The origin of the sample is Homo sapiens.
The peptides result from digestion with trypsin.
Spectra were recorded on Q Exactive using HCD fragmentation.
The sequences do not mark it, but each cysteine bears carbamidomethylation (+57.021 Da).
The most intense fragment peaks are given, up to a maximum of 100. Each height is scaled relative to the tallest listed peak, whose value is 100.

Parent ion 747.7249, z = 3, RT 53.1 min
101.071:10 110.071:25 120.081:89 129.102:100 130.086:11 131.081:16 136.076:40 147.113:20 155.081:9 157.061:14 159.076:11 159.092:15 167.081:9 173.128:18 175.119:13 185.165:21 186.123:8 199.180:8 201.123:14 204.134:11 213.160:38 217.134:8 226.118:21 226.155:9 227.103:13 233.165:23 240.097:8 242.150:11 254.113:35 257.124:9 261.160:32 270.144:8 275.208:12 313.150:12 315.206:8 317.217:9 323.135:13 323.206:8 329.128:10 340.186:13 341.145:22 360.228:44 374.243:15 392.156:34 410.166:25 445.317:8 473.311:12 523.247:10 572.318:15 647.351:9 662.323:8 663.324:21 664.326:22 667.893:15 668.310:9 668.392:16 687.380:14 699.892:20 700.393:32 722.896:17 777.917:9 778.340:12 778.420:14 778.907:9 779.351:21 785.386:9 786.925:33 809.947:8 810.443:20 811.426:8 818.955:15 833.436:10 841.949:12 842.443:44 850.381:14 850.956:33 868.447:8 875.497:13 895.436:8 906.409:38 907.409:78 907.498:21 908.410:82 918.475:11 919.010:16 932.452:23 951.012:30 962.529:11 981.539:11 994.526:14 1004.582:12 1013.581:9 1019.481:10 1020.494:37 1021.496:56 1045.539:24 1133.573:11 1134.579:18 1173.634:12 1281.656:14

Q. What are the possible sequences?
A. (pyro)-QAASSLQQASLKLFEM(ox)AYKK
How sure: 99%

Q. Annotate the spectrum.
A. immonium Q 101.071 | immonium F 120.081 | y1-H2O 129.102 | y1-NH3 130.086 | immonium Y 136.076 | y1 147.113 | a2 155.081 | a3 226.118 | b3 254.113 | y2 275.208 | a4 313.150 | b4-H2O 323.135 | b4 341.145 | b5-H2O 410.166 | b6-H2O 523.247 | y11++ 687.380 | y12++ 722.896 | y13-H2O++ 777.917 | y13-NH3++ 778.420 | y6 785.386 | y13++ 786.925 | y14-CH4SO++ 818.955 | y14-H2O++ 841.949 | y14-NH3++ 842.443 | y14++ 850.956 | y15-CH4SO++ 875.497 | y15++ 907.498 | y16-CH4SO++ 919.010 | y7 932.452 | y16++ 951.012 | y17-CH4SO++ 962.529 | y8-CH4SO 981.539 | y17++ 994.526 | y8 1045.539 | y9 1173.634

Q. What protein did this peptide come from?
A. Stress-70 protein, mitochondrial (HSPA9, P38646), residues 635 to 654.

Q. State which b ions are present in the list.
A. b3 and b4.

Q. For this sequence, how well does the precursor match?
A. The expected m/z is 747.7243, making the error +0.8 ppm.

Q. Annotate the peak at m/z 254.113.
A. m/z 254.113 is labelled b3, which refers to the first 3 residues (QAA), charge 1+.